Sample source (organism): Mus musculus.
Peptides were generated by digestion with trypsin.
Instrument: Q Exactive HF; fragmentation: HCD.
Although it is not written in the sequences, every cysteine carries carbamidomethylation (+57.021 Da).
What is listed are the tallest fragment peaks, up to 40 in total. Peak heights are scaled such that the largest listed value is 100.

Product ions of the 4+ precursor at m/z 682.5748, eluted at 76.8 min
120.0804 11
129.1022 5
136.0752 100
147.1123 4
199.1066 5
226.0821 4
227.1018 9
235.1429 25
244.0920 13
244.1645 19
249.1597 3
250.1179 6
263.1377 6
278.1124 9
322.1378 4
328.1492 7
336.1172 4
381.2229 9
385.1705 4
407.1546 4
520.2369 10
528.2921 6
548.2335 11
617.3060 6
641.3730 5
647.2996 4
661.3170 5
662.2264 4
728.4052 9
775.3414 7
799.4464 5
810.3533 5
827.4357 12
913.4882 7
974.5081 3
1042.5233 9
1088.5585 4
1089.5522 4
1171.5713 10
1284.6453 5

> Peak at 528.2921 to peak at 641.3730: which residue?
The two peaks differ by 113.0809; this matches leucine or isoleucine (L/I), residue mass 113.0841.

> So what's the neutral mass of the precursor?
With 1.00728 as the proton mass, (m/z − 1.00728) × 4 = 2726.270 Da.

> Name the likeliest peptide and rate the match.
  VYPETGYINYDQLEENASLFHPK: almost certain

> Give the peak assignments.
147.1123 is y1 +K | 244.1645 is y2 +P | 381.2229 is y3 +H | 528.2921 is y4 +F | 641.3730 is y5 +L | 728.4052 is y6 +S | 799.4464 is y7 +A | 913.4882 is y8 +N | 1042.5233 is y9 +E | 1171.5713 is y10 +E | 1284.6453 is y11 +L | 263.1377 is b2 +VY | 647.2996 is b6 | 810.3533 is b7 +Y | 129.1022 is y1-H2O | 235.1429 is a2 | 199.1066 is int. PE-CO | 227.1018 is int. PE | 244.0920 is int. DQ | 250.1179 is int. NY-CO | 278.1124 is int. NY | 322.1378 is int. TGY | 328.1492 is int. PET | 385.1705 is int. PETG | 407.1546 is int. YDQ | 520.2369 is int. YDQL | 548.2335 is int. PETGY | 661.3170 is int. PETGYI | 120.0804 is imm. F | 136.0752 is imm. Y

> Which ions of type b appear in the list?
b2, b6 and b7.

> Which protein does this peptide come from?
Serine hydroxymethyltransferase, cytosolic (Shmt1, P50431), residues 168 to 190.